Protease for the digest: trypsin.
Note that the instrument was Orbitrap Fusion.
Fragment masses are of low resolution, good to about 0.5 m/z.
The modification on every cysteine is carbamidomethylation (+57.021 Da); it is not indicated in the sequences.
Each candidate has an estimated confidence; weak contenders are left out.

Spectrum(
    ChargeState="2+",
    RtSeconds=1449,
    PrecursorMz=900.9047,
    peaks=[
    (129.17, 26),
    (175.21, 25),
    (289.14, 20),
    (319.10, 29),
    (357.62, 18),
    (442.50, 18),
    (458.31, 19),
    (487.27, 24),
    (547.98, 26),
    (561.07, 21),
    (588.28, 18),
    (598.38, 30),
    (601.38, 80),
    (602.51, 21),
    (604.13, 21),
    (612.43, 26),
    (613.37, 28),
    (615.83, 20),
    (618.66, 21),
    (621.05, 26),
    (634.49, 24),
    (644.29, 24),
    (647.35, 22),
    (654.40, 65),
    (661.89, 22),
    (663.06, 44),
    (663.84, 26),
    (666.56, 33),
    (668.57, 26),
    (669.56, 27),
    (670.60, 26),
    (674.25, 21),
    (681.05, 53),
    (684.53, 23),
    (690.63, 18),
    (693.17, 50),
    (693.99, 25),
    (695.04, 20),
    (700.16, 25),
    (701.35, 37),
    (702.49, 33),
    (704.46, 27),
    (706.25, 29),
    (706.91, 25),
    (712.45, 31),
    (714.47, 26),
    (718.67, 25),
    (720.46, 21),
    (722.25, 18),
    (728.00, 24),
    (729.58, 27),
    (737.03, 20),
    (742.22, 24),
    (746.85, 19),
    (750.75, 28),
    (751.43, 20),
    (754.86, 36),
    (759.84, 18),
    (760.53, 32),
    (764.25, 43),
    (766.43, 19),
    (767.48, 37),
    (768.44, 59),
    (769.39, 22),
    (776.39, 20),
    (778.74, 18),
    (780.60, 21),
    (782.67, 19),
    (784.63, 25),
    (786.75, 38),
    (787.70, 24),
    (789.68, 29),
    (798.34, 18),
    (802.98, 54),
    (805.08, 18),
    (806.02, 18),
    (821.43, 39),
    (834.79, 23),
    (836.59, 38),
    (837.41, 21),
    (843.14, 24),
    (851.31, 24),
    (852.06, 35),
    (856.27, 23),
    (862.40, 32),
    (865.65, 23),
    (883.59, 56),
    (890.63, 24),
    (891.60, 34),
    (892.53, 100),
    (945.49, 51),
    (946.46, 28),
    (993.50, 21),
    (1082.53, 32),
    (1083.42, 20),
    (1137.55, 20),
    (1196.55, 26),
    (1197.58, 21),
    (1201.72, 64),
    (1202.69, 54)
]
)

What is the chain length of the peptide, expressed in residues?
Length: 17 residues.

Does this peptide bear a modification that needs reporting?
None.

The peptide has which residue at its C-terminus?
The residue is arginine (R).

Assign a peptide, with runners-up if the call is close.
NGFASQNHGGTENPSQR 99%

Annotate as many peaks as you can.
y1: 175.21
y4: 487.27
y5: 601.38
y9: 945.49
y10: 1082.53
y11: 1196.55
y12++: 663.06
b3: 319.10
b8: 856.27
b6-NH3: 588.28
b7-H2O: 701.35
p-H2O++: 891.60
y5 isotope: 602.51
y9 isotope: 946.46
y10 isotope: 1083.42
y11 isotope: 1197.58

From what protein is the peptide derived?
La-related protein 1C (LARP1C, Q94K80), residues 244 to 260.

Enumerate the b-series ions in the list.
b3 and b8.

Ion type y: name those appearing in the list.
y1, y4, y5, y9, y10, y11 and y12.